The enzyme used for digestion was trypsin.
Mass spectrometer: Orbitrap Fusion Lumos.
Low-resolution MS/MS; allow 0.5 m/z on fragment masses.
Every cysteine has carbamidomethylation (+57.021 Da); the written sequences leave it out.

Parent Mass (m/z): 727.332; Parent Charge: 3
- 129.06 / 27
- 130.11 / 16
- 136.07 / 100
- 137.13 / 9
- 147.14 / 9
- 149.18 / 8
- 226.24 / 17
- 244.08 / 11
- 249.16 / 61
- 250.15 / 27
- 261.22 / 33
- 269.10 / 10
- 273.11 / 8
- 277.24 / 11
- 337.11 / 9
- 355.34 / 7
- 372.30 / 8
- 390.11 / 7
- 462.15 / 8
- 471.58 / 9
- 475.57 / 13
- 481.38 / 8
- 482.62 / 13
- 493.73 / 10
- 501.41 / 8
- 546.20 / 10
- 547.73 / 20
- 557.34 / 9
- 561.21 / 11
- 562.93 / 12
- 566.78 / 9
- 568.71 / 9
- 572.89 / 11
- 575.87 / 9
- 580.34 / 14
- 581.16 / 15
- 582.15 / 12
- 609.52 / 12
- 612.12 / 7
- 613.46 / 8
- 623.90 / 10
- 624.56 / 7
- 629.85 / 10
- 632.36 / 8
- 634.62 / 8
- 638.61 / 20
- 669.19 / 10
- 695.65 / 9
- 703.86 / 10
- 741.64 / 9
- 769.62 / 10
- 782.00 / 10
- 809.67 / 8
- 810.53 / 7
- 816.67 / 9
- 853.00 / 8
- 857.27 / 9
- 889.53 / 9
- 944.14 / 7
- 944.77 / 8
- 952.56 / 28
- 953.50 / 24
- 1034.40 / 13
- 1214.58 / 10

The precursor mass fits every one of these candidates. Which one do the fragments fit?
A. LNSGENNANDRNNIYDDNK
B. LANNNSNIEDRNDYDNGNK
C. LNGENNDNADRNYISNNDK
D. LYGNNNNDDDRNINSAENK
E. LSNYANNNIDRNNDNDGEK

D, sequence LYGNNNNDDDRNINSAENK. Matched b and y ion counts: 6 for A, 5 for B, 4 for C, 12 for D and 7 for E.

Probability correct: 0.99
Explained peaks: 129.06 = y1-H2O; 136.07 = imm Y; 147.14 = y1; 244.08 = y2-NH3; 249.16 = a2; 261.22 = y2; 277.24 = b2; 372.30 = y3-H2O; 390.11 = y3; 568.71 = b10 2+; 581.16 = y10 2+; 638.61 = y11 2+; 889.53 = y8; 952.56 = y17 2+; 1034.40 = y18 2+